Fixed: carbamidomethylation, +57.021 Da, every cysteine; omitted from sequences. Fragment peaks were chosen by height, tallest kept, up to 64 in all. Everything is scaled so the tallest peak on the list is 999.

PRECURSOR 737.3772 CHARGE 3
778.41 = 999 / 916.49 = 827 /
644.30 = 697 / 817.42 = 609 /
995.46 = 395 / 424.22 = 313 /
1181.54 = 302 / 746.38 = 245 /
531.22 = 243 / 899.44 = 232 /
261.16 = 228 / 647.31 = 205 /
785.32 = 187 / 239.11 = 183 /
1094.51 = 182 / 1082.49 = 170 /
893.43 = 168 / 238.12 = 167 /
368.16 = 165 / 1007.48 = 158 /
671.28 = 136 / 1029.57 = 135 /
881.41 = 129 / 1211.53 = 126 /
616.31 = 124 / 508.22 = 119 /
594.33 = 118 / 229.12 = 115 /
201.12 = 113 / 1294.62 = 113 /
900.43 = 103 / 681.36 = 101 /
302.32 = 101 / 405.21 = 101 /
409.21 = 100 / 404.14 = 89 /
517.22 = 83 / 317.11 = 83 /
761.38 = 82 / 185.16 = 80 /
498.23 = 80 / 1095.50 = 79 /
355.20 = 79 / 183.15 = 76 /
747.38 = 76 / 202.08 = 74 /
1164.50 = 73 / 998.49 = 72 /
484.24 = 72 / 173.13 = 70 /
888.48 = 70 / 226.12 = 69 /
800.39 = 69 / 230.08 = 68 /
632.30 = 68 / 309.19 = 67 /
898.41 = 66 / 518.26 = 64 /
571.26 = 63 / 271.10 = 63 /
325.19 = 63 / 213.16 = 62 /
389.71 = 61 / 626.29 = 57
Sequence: KFENQVAVLSSNDPSGLYNK - 99%
Modifications: none; Formula: C97H152N26O33; Monoisotopic mass: 2209.1015 Da; Precursor mass error: +3.7 ppm; Matched intensity: 56%; Backbone bonds with an ion: 13 of 19; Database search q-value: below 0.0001; Measured neutral mass: 2209.110 Da; Residues the ladder does not order: K1-E3, N4-Q5, S15-L17, N19-K20
Peak identities:
y2: 261.16
y3: 424.22
y6: 681.36
y7: 778.41
y7++: 389.71
y8: 893.43
y9: 1007.48
y10: 1094.51
y11: 1181.54
y12: 1294.62
b3: 405.21
b5: 647.31
b6: 746.38
b7: 817.42
b7++: 409.21
b8: 916.49
b9: 1029.57
y7-NH3: 761.38
b7-NH3: 800.39
internal LS-CO: 173.13
internal VL-CO: 185.16
internal LS: 201.12
internal SN: 202.08
internal VL: 213.16
internal ND: 230.08
internal SND: 317.11
internal PSGL: 355.20
internal SSND: 404.14
internal PSGLY: 518.26
internal PSGLYN: 632.30

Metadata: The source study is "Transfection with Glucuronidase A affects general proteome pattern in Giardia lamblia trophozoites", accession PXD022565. The sample was taken from Giardia duodenalis assemblage B. Trophozoite pellets lysed in 8 M urea, reduced, alkylated, acetone precipitated, trypsin digested; 500 ng injected in triplicate on EASY-nLC 1000 C18 60 min gradient, Q Exactive HF, top-15 data-dependent acquisition. Sample details: strain: WBC6; material: trophozoites; genotype: wild type (untransfected); medium: modified TYI-S-33. Protein cleavage by trypsin. Data were collected with HCD fragmentation on Q Exactive HF.